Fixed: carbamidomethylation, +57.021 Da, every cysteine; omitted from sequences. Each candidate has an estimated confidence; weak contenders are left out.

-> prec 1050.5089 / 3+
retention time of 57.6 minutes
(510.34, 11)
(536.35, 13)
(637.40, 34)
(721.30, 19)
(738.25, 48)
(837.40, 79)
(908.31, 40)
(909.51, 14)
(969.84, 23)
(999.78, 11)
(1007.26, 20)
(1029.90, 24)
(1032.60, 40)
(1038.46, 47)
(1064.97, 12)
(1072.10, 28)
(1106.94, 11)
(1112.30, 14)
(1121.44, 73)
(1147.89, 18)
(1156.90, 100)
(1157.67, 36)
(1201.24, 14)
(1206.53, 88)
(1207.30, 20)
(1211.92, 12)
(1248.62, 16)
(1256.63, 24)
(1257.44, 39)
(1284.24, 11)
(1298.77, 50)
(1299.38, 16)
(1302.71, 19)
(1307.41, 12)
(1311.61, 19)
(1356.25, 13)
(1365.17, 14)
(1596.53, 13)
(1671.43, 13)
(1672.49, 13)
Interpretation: ILAETPDTNGSLGCAISEAIEVAVTTDNCK (90%)
PTMs: only the fixed ones | Error: +4.6 ppm | Intensity explained: 66% | Bond coverage: 9 of 29 | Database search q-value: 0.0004 | Precursor neutral mass: 3148.505 Da | Order not shown by the fragments: I1-T5, P6-L12, G13-E21, N28-K30
Peak labels: 510.34 -> b5-H2O, 536.35 -> y4, 637.40 -> y5, 721.30 -> y6-NH3, 738.25 -> y6, 837.40 -> y7, 908.31 -> y8, 969.84 -> y18++, 1007.26 -> y9 or b20++, 1072.10 -> b21++, 1121.44 -> b22++, 1156.90 -> b23++, 1206.53 -> b24++, 1257.44 -> b25++, 1298.77 -> b26-H2O++, 1302.71 -> y25-H2O++ or y12-H2O, 1307.41 -> b26++, 1311.61 -> y25++, 1356.25 -> b27-H2O++, 1365.17 -> b27++

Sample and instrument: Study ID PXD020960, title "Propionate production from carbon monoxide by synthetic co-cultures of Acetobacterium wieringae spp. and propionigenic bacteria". Species listed for the study: Acetobacterium wieringae and Anaerotignum neopropionicum DSM 3847. Sample details: strain: Acetobacterium wieringae strain JM + Anaerotignum neopropionicum DSM 3847; material: cell pellet; treatment: carbon monoxide with 20 mM acetate; medium: basal medium with 1 mM formate, 0.1 g/L yeast extract, 20 mM acetate, CO/N2/CO2 (50:30:20) headspace; time: day 15; extract: SDS lysate, in-gel trypsin digest; fraction: gel slice 1. Enzyme used for proteolysis: trypsin. The measurements used LTQ Orbitrap as the mass spectrometer and CID for fragmentation. Fragment tolerance: 0.5 m/z.